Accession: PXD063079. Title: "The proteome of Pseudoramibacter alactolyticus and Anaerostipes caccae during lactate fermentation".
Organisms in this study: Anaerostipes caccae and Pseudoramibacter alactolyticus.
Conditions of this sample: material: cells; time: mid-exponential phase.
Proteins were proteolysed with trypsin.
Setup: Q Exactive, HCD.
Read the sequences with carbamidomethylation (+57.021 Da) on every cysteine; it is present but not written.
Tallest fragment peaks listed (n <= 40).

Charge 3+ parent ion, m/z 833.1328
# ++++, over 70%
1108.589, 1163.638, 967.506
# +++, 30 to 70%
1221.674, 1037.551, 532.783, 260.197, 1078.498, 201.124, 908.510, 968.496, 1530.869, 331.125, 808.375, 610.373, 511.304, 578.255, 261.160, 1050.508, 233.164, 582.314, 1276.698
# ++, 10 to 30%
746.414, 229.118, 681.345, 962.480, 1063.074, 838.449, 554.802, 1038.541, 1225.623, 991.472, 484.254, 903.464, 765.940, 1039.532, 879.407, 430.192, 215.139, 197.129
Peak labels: 197.129 is internal PV, 201.124 is internal EV-CO, 229.118 is internal EV, 233.164 is a_2, 260.197 is y_2, 261.160 is b_2, 484.254 is b_8++, 511.304 is b_4, 532.783 is b_9++, 554.802 is y_9++, 582.314 is b_10++, 610.373 is b_5, 681.345 is y_5, 746.414 is y_19+++, 765.940 is y_13++, 908.510 is y_7, 967.506 is b_8, 1037.551 is y_8, 1108.589 is y_9, 1221.674 is y_10, 1276.698 is b_11, 1530.869 is y_13
Candidate peptides:
1. LFLHVNNEPVLLAEVKEYEIK (prob. 99%)
Molecular formula: C117H185N27O33
Monoisotopic mass: 2496.3628 Da
Precursor error: +5.5 ppm
Intensity explained: 60%
Cleavages seen: 12 of 20
Protein match: DUF1833 domain-containing protein (ANACAC_00610, B0MAN5)
Observed mass: 2496.377 Da